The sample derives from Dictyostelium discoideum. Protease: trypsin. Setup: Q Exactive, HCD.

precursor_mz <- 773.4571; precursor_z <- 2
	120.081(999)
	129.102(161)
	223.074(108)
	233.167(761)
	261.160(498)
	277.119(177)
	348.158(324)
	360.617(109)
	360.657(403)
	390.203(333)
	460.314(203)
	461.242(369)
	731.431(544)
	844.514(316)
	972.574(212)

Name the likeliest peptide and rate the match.
LFEAIQLAAETLVK - 99%

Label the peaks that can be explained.
460.31,y4
731.43,y7
844.51,y8
972.57,y9
261.16,b2
390.20,b3
461.24,b4
129.10,y1-H2O
233.17,a2
277.12,int. FE
348.16,int. FEA
120.08,F immonium